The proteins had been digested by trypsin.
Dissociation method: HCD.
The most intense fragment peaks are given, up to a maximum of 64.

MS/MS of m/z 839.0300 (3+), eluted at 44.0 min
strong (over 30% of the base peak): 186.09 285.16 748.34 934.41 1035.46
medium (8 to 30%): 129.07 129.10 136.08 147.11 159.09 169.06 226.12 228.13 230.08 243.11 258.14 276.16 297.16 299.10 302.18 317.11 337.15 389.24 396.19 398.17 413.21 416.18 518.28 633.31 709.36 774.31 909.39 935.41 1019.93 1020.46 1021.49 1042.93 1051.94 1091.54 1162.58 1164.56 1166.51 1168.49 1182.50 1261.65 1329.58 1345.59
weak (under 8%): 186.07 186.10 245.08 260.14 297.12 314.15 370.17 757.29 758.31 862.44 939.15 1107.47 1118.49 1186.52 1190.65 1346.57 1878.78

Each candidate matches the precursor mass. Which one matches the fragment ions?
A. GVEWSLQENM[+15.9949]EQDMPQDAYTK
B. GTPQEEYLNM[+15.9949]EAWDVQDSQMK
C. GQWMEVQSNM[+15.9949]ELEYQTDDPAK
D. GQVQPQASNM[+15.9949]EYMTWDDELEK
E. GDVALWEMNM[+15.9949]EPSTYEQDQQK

Candidate D.

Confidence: strong, 95%
Fragment assignments: 129.10 [y1-H2O+]; 136.08 [immonium Y]; 147.11 [y1+]; 159.09 [immonium W]; 169.06 [b2-NH3+]; 186.09 [b2+]; 226.12 [int. QP]; 228.13 [int. QV]; 245.08 [int. DE]; 258.14 [y2-H2O+]; 276.16 [y2+]; 285.16 [b3+]; 297.16 [int. PQA]; 389.24 [y3+]; 396.19 [b4-NH3+]; 413.21 [b4+]; 518.28 [y4+]; 633.31 [y5+]; 709.36 [b7+]; 748.34 [y6+]; 934.41 [y7+]; 1019.93 [y17-CH4SO++]; 1035.46 [y8+]; 1042.93 [y17-H2O++]; 1051.94 [y17++]; 1166.51 [y9+]; 1186.52 [b11+]; 1329.58 [y10+]